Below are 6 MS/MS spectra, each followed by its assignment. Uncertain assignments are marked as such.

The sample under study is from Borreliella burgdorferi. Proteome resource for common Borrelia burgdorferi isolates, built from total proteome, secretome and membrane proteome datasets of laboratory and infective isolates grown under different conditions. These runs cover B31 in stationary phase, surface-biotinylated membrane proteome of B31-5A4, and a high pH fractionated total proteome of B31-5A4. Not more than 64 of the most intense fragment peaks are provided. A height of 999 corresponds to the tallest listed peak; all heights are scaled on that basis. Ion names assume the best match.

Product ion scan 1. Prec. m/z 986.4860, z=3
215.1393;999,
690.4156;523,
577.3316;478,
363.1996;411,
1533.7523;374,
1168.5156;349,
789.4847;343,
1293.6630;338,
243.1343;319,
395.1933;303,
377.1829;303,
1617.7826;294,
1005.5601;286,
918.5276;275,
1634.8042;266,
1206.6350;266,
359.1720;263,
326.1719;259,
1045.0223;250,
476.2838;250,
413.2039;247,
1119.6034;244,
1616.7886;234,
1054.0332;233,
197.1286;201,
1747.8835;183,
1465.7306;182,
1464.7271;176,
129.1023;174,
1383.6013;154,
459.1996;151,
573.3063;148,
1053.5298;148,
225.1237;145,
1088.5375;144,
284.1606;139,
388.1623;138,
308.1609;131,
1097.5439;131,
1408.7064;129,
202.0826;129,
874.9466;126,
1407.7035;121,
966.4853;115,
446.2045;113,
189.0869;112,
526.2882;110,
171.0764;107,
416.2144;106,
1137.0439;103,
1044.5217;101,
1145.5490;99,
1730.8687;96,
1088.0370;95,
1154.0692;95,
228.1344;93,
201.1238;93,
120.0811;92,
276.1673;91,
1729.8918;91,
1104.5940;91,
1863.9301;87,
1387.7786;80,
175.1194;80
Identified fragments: 690.4156 y6; 577.3316 y5; 363.1996 y3; 1533.7523 y15-18; 789.4847 y7; 1293.6630 y12; 1005.5601 y9; 918.5276 y8; 1634.8042 y16-64; 1206.6350 y11; 359.1720 int(PFN); 476.2838 y4; 1119.6034 y10; 1747.8835 y17-64; 1465.7306 y14 13C; 1464.7271 y14; 1408.7064 y13 13C; 1407.7035 y13; 446.2045 int(NSPF); 416.2144 int(TSLN); 1145.5490 b10; 120.0811 imm. F; 276.1673 y2; 175.1194 y1
Potential peptides:
#1 [Acetyl]-ELTSLNSPFNLM[Oxidation]SGNSSNSEVLTLSTR isolated at M+1 - 85%
Elemental formula: C123H202N34O48S
Calculated monoisotopic mass: 2955.4131 Da

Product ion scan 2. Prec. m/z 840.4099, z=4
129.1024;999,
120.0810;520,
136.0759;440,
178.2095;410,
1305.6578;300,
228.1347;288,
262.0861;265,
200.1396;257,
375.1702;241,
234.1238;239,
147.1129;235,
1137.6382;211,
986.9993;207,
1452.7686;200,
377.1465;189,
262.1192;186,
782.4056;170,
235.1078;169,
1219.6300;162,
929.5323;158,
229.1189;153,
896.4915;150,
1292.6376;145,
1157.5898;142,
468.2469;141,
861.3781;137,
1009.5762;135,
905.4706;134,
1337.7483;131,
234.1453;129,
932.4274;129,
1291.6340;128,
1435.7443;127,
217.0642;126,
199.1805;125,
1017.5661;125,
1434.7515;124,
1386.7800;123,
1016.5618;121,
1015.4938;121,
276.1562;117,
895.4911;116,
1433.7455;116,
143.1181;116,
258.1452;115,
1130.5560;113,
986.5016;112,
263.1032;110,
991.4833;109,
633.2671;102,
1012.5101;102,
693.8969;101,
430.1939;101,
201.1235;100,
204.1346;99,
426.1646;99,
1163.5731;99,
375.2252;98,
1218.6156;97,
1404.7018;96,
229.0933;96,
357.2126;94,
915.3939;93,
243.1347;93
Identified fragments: no ion series assigned
Potential peptides: no peptide assigned

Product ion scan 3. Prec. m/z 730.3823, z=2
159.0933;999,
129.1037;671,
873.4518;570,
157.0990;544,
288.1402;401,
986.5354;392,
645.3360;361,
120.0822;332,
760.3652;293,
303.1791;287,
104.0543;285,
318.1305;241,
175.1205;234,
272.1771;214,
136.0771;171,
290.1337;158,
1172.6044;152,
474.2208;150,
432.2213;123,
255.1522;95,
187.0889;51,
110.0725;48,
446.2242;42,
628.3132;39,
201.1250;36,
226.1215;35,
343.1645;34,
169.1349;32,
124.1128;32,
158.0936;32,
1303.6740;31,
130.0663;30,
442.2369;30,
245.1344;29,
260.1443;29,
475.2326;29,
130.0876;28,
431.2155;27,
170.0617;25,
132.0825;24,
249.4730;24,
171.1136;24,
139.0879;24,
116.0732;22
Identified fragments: 159.0933 imm. W; 873.4518 y8; 986.5354 y9; 645.3360 y6; 760.3652 y7; 303.1791 y3; 104.0543 imm. M; 318.1305 int(MW); 175.1205 y1; 290.1337 int(MW-28); 1172.6044 y10; 432.2213 y4; 628.3132 y6-17; 343.1645 int(LDN); 158.0936 y1-17; 1303.6740 y11; 442.2369 int(LDNV); 431.2155 int(MWI)
Potential peptides:
#1 [Acetyl]-IMWILDNVEGAR isolated at M+1 - 99%
Elemental formula: C65H103N17O19S
Calculated monoisotopic mass: 1457.7337 Da

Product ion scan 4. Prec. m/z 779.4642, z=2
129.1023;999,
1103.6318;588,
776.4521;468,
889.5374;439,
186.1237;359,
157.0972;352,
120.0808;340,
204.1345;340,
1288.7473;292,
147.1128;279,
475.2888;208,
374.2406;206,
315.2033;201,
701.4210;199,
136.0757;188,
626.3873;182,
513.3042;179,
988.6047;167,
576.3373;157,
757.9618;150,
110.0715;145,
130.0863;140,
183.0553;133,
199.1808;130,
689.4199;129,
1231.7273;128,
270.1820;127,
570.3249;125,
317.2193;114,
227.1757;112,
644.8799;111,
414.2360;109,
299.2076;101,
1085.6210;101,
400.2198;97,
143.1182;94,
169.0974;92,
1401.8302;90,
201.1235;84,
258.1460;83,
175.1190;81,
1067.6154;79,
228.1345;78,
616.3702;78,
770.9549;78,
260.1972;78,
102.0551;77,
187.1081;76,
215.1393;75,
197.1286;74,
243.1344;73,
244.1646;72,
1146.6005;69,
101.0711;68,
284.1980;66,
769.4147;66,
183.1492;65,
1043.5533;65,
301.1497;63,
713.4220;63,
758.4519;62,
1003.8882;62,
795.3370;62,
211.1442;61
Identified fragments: 129.1023 y1-18; 1103.6318 y11; 776.4521 y8; 889.5374 y9; 186.1237 y2-18; 204.1345 y2; 1288.7473 y13; 147.1128 y1; 475.2888 y5; 374.2406 y4; 701.4210 y14(2+); 988.6047 y10; 576.3373 y6; 130.0863 y1-17; 689.4199 y7; 1231.7273 y12; 317.2193 y3; 644.8799 y13(2+); 414.2360 int(LGKD); 299.2076 y3-18; 1085.6210 y11-18; 400.2198 int(GKDV); 1401.8302 y14; 201.1235 int(IS); 228.1345 int(GIG); 616.3702 y12(2+); 187.1081 y2-17; 215.1393 int(LT); 197.1286 int(LT-18); 301.1497 int(GKD)
Potential peptides:
#1 [Acetyl]-ILGKDVISLTTGIGK isolated at M+1 - 90%
Elemental formula: C70H125N17O22
Calculated monoisotopic mass: 1555.9185 Da

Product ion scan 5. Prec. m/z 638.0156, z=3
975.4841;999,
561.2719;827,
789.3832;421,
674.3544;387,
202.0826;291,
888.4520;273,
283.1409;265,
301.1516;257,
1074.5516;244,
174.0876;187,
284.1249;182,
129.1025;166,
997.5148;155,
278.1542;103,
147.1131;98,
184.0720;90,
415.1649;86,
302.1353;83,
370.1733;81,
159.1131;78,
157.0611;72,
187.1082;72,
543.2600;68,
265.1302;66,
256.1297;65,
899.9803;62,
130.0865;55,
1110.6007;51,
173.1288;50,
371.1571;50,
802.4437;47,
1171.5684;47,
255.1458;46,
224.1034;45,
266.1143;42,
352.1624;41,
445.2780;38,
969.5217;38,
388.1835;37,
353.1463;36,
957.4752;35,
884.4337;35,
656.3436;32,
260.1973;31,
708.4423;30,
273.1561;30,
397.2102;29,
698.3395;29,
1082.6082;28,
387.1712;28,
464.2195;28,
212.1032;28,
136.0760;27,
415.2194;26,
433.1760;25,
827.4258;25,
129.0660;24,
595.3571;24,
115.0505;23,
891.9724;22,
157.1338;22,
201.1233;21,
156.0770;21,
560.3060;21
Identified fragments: 674.3544 y6; 129.1025 y1-18; 997.5148 b8; 147.1131 y1; 899.9803 y15(2+); 130.0865 y1-17; 1110.6007 b9; 802.4437 y7; 445.2780 y4; 969.5217 a8; 656.3436 y6-18; 260.1973 y2; 708.4423 b6; 1082.6082 a9; 595.3571 b5; 560.3060 y5
Potential peptides:
#1 LPDRLIC[Carbamidomethyl]EIKNDGQIK - 99%
Elemental formula: C82H142N24O26S
Calculated monoisotopic mass: 1911.0248 Da
Mass error: +0.1 ppm

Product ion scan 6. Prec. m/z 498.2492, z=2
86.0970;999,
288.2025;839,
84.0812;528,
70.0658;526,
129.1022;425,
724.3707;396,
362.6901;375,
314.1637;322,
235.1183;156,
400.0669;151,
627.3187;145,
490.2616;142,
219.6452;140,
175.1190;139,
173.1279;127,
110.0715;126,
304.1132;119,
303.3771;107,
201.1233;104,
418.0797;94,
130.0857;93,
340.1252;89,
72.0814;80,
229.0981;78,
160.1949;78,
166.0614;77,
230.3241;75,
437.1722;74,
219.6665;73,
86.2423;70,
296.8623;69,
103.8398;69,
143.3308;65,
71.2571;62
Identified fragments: 86.0970 imm. L/I; 288.2025 y2; 70.0658 imm. P; 724.3707 y6; 362.6901 y6(2+); 314.1637 y5(2+); 235.1183 int(PH); 627.3187 y5; 490.2616 y4; 175.1190 y1; 110.0715 imm. H; 340.1252 int(HSD); 437.1722 int(PHSD)
Potential peptides:
#1 [Acetyl]-DLPHSDLR isolated at M+1 - 90%
Elemental formula: C42H67N13O15
Calculated monoisotopic mass: 993.4880 Da